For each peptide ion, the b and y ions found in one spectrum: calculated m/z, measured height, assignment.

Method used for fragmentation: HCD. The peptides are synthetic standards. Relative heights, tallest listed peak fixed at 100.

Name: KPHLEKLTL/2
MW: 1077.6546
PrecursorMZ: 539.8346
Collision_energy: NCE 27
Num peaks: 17
132.1019 8 y1
226.1550 100 b2
233.1496 64 y2
363.2139 7 b3
367.2214 5 b6²⁺
423.7634 20 b7²⁺
427.2607 93 y7²⁺
474.2873 52 b8²⁺
475.7871 63 y8²⁺
476.2980 32 b4
603.3712 14 y5
605.3406 10 b5
716.4553 19 y6
733.4355 18 b6
846.5196 46 b7
853.5142 78 y7
950.5670 28 y8

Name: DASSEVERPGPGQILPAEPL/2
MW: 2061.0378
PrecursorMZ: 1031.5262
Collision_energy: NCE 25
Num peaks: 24
132.1019 4 y1
229.1547 95 y2
358.1973 9 y3
490.1780 3 b5
526.2871 100 y5
589.2464 4 b6
639.3712 16 y6
655.8022 8 b13²⁺
712.3442 15 b14²⁺
718.2890 4 b7
768.8863 18 b15²⁺
817.4127 3 b16²⁺
852.9312 4 b17²⁺
874.3901 45 b8
917.4525 20 b18²⁺
965.9789 2 b19²⁺
1028.4644 3 b10
1034.5880 1 y10
1188.6624 16 y12
1310.5972 2 b13
1344.7634 3 y13
1423.6812 6 b14
1473.8060 1 y14
1536.7653 20 b15

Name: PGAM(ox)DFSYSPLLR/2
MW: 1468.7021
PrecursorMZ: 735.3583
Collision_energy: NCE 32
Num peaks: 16
155.0815 40 b2
175.1190 46 y1
226.1186 52 b3
288.2030 6 y2
373.1540 34 b4
488.1810 29 b5
498.3398 40 y4
585.3719 43 y5
748.4352 43 y6
835.4672 100 y7
972.3768 4 b9
982.5356 81 y8
1097.5626 66 y9
1244.5980 13 y10
1315.6351 6 y11
1372.6566 17 y12

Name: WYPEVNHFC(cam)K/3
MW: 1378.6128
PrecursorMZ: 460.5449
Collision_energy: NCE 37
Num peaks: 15
147.1128 39 y1
296.1390 9 y4²⁺
307.1435 100 y2
350.1499 5 b2
353.1605 7 y5²⁺
402.6947 5 y6²⁺
454.2119 68 y3
467.2160 8 y7²⁺
515.7424 42 y8²⁺
591.2708 45 y4
597.2740 1 y9²⁺
705.3137 40 y5
804.3821 45 y6
933.4247 41 y7
1030.4774 6 y8

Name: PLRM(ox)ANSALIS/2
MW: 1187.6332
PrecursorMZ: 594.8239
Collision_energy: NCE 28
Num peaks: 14
106.0499 9 y1
211.1441 4 b2
219.1339 74 y2
332.2180 4 y3
350.1840 9 b6²⁺
367.2452 9 b3
393.7000 13 b7²⁺
429.2185 100 b8²⁺
485.7606 91 b9²⁺
490.2871 9 y5
542.3026 4 b10²⁺
699.3607 4 b6
857.4298 35 b8
970.5139 52 b9